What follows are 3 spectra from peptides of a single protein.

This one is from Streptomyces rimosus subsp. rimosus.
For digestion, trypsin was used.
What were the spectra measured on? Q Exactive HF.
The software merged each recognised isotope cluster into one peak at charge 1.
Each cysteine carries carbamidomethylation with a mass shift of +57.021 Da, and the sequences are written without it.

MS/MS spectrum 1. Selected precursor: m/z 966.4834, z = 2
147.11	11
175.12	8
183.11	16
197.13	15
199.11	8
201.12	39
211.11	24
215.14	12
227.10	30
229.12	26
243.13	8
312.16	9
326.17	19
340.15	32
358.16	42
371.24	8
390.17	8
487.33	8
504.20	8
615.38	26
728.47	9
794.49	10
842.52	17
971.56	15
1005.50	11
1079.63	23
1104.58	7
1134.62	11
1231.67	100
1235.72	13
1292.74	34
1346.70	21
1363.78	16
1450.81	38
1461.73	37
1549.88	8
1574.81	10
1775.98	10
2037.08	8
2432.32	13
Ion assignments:
m/z 147.11: y1 +K
m/z 487.33: y4 +QLV
m/z 615.38: y6 +GA
m/z 728.47: y7 +L
m/z 842.52: y8 +N
m/z 971.56: y9 +E
m/z 1134.62: y10 +Y
m/z 1231.67: y11 +P
m/z 1346.70: y12 +D
m/z 1461.73: y13 +D
m/z 1574.81: y14 +I
m/z 229.12: b2 +EV
m/z 358.16: b3 +E
m/z 211.11: b2-H2O
m/z 340.15: b3-H2O
m/z 201.12: a2
m/z 215.14: internal EI-CO
m/z 243.13: internal EI
m/z 390.17: internal PYE
Proposed peptide: EVEIDDPYENLGAQLVK
Est. probability: 99%
Could also be: none in contention

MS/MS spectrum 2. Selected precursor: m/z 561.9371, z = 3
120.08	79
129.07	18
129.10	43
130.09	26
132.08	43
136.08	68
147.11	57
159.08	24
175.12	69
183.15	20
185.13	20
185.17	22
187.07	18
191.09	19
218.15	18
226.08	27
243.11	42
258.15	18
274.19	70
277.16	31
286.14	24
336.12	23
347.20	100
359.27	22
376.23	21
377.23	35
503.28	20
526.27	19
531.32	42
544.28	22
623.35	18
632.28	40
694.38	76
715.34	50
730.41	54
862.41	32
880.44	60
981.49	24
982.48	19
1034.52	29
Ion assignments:
m/z 147.11: y1 +K
m/z 359.27: y3 +LV
m/z 531.32: y5 +GD
m/z 694.38: y6 +Y
m/z 880.44: y8 +GE
m/z 981.49: y9 +T
m/z 243.11: b2 +NQ
m/z 632.28: b6
m/z 129.10: y1-H2O
m/z 130.09: y1-NH3
m/z 1034.52: y10-H2O
m/z 226.08: b2-NH3
m/z 159.08: internal TG
m/z 187.07: internal GE
m/z 286.14: internal GDL
m/z 336.12: internal YGD
m/z 120.08: imm(F)
m/z 136.08: imm(Y)
Proposed peptide: NQGFNAATGEYGDLVK
Est. probability: 99%
Could also be: none in contention

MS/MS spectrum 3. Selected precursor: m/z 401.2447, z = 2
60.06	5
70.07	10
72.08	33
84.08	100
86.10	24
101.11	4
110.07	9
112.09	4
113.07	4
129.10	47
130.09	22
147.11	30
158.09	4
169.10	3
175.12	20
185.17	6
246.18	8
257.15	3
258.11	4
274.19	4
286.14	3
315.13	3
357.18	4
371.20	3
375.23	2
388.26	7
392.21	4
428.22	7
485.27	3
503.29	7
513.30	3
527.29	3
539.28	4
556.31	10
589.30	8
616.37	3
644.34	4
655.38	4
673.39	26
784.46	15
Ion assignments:
m/z 147.11: y1 +K
m/z 246.18: y2 +V
m/z 388.26: y4 +AA
m/z 503.29: y5 +D
m/z 673.39: y7 +GI
m/z 485.27: b5
m/z 556.31: b6 +A
m/z 655.38: b7 +V
m/z 129.10: y1-H2O
m/z 130.09: y1-NH3
m/z 169.10: b2-NH3
m/z 539.28: b6-NH3
m/z 101.11: a1
m/z 258.11: internal DAA
m/z 286.14: internal GID
m/z 357.18: internal GIDA
m/z 72.08: imm(V)
m/z 84.08: imm(K-NH3)
m/z 86.10: imm(L/I)
Proposed peptide: KGIDAAVK
Est. probability: 99%
Could also be: none in contention

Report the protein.
Chaperonin GroEL (groL2, A0ABY3Z609).

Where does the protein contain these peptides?
EVEIDDPYENLGAQLVK (58-74), KGIDAAVK (117-124), NQGFNAATGEYGDLVK (475-490).

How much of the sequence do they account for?
The coverage comes to 41 of 540 residues, or 8%.